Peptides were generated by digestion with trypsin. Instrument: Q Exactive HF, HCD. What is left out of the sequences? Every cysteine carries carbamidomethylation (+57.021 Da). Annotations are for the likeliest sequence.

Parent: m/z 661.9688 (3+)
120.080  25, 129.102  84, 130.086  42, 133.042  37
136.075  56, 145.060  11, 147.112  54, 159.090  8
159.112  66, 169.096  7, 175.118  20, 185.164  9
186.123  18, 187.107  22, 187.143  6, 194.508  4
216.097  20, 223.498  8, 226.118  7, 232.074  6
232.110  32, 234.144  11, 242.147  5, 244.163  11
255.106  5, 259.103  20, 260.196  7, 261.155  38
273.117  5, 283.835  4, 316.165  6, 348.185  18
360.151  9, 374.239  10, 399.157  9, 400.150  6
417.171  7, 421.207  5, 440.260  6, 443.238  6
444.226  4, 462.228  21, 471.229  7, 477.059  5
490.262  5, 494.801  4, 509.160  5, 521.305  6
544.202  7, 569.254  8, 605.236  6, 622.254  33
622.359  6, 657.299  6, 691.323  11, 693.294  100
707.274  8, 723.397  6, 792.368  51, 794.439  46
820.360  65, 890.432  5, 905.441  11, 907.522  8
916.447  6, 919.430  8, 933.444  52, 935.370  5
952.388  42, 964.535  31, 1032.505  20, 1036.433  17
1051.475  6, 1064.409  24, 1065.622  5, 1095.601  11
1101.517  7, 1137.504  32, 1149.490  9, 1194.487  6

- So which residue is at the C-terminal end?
  Lysine, K.

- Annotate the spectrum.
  {"147.11": "y1 +K", "234.14": "y2 +S", "348.19": "y3 +N", "462.23": "y4 +N", "622.25": "y5 +C", "693.29": "y6 +A", "792.37": "y7 +V", "952.39": "y8 +C", "1051.48": "y9 +V", "471.23": "b4", "691.32": "b6 +GY", "820.36": "b7 +E", "933.44": "b8 +I", "1032.51": "b9 +V", "129.10": "y1-H2O", "130.09": "y1-NH3", "444.23": "y4-H2O", "605.24": "y5-NH3", "935.37": "y8-NH3", "316.17": "b3-H2O", "443.24": "a4", "905.44": "a8", "232.07": "AC internal", "133.04": "C(cam) immonium", "136.08": "Y immonium"}

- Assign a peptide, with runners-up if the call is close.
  {"LYGHGYEIVCVACNNSK": "99%"}
Likely also present: SGNTGIATTFINK, 2+, precursor 662.34. Ions: b2 145.06, b3 259.10, y2 261.16, b4 360.15, y3 374.24, b5 417.17, y4 521.31, y6 723.40, y7 794.44, y8 907.52, y9 964.54